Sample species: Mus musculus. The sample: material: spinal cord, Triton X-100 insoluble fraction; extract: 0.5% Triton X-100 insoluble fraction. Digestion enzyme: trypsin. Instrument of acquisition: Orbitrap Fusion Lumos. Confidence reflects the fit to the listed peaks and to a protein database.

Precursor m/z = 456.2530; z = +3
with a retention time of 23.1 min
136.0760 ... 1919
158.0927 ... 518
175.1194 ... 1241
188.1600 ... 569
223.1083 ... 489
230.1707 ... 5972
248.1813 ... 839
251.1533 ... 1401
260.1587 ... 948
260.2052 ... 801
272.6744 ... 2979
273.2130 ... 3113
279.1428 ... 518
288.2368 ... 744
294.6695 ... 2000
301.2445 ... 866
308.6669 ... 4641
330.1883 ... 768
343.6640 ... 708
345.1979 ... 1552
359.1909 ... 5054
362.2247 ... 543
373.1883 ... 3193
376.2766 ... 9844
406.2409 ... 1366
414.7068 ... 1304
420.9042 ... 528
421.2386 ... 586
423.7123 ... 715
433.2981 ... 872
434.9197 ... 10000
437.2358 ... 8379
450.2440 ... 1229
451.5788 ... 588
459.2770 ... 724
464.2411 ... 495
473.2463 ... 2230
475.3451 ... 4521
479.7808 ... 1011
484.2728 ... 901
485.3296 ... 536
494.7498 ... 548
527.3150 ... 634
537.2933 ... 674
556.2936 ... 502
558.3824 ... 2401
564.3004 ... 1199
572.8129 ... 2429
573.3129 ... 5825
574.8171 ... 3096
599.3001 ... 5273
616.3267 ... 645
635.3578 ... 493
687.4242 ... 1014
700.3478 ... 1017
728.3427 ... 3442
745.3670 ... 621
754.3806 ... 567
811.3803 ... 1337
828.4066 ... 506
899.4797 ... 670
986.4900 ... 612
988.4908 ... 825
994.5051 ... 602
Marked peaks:
434.9197,prec-CH4SO^3
376.2766,y1
230.1707,whole tag
599.3001,b3-NH3
308.6669,b3^2
475.3451,y2
728.3427,b4-NH3
373.1883,b4^2
558.3824,y3-CH4SO
345.1979,b1
251.1533,b2^2
450.2440,prec-H2O^3
687.4242,y4-CH4SO
484.2728,b2-NH3
616.3267,b3
745.3670,b4
828.4066,b5-CH4SO
Match: [TMT6plex]-DRDEM[Oxidation]VK[TMT6plex]
Estimated probability: 0.99
Alternatives: none close
Elemental formula: C51[13C]8H101N13[15N]2O19S
Precursor mass error: +3.2 ppm
Intensity explained: 47%
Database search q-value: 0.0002
Organism: Mus musculus
Observed mass: 1365.737 Da
Order not fixed by the main ion series: none